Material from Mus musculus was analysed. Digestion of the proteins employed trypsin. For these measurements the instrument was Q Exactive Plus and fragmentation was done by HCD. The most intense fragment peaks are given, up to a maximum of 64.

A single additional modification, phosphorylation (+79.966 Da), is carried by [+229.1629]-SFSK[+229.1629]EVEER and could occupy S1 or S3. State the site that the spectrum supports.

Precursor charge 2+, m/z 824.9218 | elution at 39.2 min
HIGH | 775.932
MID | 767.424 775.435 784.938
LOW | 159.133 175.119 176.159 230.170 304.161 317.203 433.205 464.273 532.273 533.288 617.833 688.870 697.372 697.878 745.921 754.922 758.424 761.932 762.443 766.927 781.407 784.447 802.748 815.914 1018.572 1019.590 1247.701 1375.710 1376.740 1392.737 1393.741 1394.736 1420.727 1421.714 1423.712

Fits S3, not S1: b1 at 317.203 and b2 at 464.273. [+229.1629]-SFS[+79.9663]K[+229.1629]EVEER, modified at S3.

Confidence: 99%
Marked peaks: 775.932 = p-H3PO4²⁺; 304.161 = y2; 175.119 = y1; 230.170 = whole tag; 533.288 = b3-H3PO4; 1247.701 = b7-H3PO4; 1376.740 = b8-H3PO4; 532.273 = y4; 815.914 = p-H2O²⁺; 1018.572 = y6; 433.205 = y3; 464.273 = b2; 1019.590 = b5-H3PO4; 317.203 = b1; 617.833 = y8-H3PO4²⁺